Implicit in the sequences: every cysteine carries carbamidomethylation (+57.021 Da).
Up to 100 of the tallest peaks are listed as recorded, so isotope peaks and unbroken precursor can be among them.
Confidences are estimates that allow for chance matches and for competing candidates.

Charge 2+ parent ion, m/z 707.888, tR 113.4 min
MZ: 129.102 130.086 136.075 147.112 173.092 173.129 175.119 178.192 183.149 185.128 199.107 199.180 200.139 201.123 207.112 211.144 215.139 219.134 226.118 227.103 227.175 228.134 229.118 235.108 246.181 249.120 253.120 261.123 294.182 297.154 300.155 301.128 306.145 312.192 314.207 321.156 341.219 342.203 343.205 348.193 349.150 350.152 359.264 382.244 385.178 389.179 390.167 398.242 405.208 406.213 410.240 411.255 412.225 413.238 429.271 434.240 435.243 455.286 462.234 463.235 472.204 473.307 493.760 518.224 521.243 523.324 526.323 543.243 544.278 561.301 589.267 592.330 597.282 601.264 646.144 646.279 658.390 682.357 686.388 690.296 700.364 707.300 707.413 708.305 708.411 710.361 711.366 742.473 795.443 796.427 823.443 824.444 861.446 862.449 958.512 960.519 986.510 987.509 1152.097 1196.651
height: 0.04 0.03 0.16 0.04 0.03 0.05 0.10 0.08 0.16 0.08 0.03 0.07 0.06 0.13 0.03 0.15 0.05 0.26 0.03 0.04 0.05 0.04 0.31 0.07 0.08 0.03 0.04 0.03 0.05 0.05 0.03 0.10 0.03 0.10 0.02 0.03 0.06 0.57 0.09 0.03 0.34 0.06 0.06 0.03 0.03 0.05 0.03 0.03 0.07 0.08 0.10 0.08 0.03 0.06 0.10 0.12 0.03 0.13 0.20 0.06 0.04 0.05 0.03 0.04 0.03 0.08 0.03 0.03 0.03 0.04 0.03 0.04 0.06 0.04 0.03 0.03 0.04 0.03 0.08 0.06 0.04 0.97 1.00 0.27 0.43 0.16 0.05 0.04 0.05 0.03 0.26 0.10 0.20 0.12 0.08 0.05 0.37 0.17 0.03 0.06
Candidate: YHPQALIYPLTV
Est. probability: 99%
Modifications: none | Molecular formula: C69H103N15O17 | Calculated mass: 1413.7656 Da | Intensity explained: 26% | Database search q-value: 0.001 | Neutral mass: 1413.761 Da | Specificity: one end was not made by the enzyme | Order not shown by the fragments: Y1-H2, P3-A5, P9-L10, T11-V12
Fragment matches:
136.075  imm. Y
201.123  y2-H2O
219.134  y2
294.182  int PLT-H2O
297.154  int PQA
301.128  b2
312.192  int PLT
314.207  y3-H2O
410.240  int PQAL
411.255  y4-H2O
412.225  b7^2
429.271  y4
493.760  b8^2
523.324  int PQALI
592.330  y5
597.282  b5
686.388  int PQALIY
710.361  b6
711.366  b6 M+1
823.443  b7
824.444  b7 M+1
958.512  a8
986.510  b8
987.509  b8 M+1
1196.651  b10

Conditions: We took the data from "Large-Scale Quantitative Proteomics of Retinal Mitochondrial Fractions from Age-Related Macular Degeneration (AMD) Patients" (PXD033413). The sample under study is from Homo sapiens. Sample details: material: retinal pigment epithelium, organelle-enriched fraction; clinical group: early AMD (Minnesota Grading System stage 2). Enzyme used for proteolysis: trypsin. Acquisition was done on Orbitrap Fusion Lumos.